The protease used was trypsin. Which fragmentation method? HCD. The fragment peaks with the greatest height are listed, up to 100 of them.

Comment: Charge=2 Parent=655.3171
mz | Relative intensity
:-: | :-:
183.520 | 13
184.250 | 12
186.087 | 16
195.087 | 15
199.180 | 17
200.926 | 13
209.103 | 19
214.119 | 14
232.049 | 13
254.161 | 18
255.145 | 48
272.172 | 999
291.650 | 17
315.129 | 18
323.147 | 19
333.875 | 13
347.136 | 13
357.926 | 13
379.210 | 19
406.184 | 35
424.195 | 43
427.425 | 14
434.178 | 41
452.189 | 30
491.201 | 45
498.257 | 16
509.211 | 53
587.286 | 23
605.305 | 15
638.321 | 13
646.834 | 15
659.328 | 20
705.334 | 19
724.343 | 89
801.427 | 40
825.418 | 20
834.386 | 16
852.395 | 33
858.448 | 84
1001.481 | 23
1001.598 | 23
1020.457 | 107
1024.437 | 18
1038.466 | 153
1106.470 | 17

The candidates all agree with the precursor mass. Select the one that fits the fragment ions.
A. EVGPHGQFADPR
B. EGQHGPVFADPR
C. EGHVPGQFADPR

Best fit: B

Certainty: 99%
Interpreted peaks: 272.172: y2+; 1038.466: b10+; 1020.457: b10-H2O+; 858.448: y8+; 509.211: b5+; 255.145: y2-NH3+; 491.201: b5-H2O+; 424.195: a4+; 434.178: b4-H2O+; 801.427: y7+; 852.395: b8+; 452.189: b4+; 705.334: b7+; 323.147: int. GQH; 315.129: b3+; 254.161: y2-H2O+; 186.087: int. GQ; 834.386: b8-H2O+; 498.257: y9++; 195.087: int. HG; 605.305: y5+